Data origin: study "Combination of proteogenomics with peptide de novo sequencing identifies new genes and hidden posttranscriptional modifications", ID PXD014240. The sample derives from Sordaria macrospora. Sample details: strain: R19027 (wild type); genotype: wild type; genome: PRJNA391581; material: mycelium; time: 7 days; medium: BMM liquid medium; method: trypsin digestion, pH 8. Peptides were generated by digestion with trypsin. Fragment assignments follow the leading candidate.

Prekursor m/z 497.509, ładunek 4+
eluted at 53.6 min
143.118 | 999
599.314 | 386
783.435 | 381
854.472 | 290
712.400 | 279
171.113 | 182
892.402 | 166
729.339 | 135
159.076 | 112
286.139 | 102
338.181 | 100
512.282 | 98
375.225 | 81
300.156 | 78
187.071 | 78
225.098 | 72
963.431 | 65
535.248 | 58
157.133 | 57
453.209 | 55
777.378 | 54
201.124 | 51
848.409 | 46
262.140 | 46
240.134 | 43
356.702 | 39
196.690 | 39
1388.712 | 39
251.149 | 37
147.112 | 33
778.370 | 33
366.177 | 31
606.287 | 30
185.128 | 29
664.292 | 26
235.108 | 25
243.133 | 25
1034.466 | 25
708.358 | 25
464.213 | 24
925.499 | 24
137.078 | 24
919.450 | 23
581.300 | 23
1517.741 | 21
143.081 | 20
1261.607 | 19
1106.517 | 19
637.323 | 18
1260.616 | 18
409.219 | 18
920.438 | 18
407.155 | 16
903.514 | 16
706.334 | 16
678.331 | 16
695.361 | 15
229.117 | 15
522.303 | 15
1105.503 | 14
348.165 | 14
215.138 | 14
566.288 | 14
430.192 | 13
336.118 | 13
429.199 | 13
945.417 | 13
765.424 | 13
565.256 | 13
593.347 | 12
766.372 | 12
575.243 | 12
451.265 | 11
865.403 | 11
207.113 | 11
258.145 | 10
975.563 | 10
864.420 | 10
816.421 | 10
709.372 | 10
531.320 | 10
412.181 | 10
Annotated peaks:
147.112 y1 +K
262.140 y2 +D
375.225 y3 +L
512.282 y4 +H
300.156 y5²⁺ +S
712.400 y6 +I
356.702 y6²⁺
783.435 y7 +A
854.472 y8 +A
925.499 y9 +A
1260.616 y12 +GDY
1517.741 y14 +EK
171.113 b2 +GI
286.139 b3 +D
599.314 b6 +ALE
1388.712 b14
695.361 y6-NH3
765.424 y7-H2O
581.300 b6-H2O
143.118 a2
258.145 a3
143.081 internal AA
157.133 internal AL-CO
159.076 internal DA-CO
185.128 internal AL
187.071 internal DA
201.124 internal IS
207.113 internal YA-CO
215.138 internal LE-CO
225.098 internal SH
229.117 internal ID
235.108 internal YA
243.133 internal LE
251.149 internal HL
336.118 internal GDY
338.181 internal ISH
366.177 internal HLD
407.155 internal GDYA
409.219 internal AISH
429.199 internal DALE
430.192 internal EKGD
451.265 internal ISHL
453.209 internal SHLD
464.213 internal KGDY
Top candidate: GIDALEKGDYAAAISHLDK
Reliability: almost certain, 99%
PTMs: none
Molecular formula: C87H139N23O30
Explained intensity: 78%
Bonds covered: 14 of 18
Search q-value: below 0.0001
From protein: SGT1 protein (SMACR_03192, A0A8S9A196)
Position in protein: 10-28
Protein's organism: Sordaria macrospora
Residues whose order the peaks leave open: G1-I2, A4-L5, G8-Y10